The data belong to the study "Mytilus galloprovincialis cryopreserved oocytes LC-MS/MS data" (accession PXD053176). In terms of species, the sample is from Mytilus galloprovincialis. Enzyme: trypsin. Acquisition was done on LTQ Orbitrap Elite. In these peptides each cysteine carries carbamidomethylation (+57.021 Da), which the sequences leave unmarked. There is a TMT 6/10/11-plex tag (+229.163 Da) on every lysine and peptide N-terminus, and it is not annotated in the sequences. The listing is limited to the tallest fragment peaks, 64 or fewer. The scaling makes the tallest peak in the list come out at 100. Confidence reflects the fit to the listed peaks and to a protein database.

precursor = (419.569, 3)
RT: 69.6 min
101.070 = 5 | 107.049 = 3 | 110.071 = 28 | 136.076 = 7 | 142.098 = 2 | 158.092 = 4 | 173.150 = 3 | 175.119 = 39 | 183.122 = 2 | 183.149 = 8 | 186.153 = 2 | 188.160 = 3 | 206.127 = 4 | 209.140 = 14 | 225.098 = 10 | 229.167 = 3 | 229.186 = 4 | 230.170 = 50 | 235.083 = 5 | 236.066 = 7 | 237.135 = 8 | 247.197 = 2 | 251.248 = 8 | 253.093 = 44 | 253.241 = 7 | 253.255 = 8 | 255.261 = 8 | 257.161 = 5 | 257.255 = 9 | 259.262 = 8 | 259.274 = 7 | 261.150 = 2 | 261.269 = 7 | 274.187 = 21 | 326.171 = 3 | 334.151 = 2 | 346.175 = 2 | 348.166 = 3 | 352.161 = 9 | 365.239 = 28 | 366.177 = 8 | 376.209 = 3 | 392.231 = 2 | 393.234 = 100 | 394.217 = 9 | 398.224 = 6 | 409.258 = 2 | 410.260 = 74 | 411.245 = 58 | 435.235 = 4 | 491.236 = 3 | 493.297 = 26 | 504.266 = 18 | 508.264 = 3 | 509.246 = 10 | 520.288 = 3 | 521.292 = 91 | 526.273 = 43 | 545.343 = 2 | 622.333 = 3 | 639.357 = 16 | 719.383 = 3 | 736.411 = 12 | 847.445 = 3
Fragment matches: 101.07 -> Q immonium | 110.07 -> H immonium | 136.08 -> Y immonium | 158.09 -> y1-NH3 | 175.12 -> y1 | 206.13 -> y3++ | 209.14 -> HV-CO internal | 225.10 -> DH-CO internal | 230.17 -> cleaved tag | 237.14 -> HV internal | 253.09 -> DH internal | 257.16 -> y2-NH3 | 274.19 -> y2 | 326.17 -> PLD internal | 352.16 -> DHV internal | 365.24 -> a1 | 366.18 -> LDH internal | 393.23 -> b1 | 394.22 -> y3-NH3 | 411.25 -> y3 | 493.30 -> a2 | 504.27 -> b2-NH3 | 508.26 -> y4-H2O | 509.25 -> y4-NH3 | 521.29 -> b2 | 526.27 -> y4 | 622.33 -> y5-NH3 | 639.36 -> y5 | 719.38 -> y6-NH3 | 736.41 -> y6 | 847.45 -> y7-NH3
Possible sequences:
1. YQPLDHVR - 99%
PTMs: only the fixed ones; Elemental formula: C54[13C]4H90N15[15N]O15; Explained intensity: 76%; Backbone bonds with an ion: 7 of 7; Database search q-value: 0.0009; Protein match: Anoctamin (MGAL_10B007630, A0A8B6D6T7); Location: 351-358; Organism: Mytilus galloprovincialis; Order taken from the database: none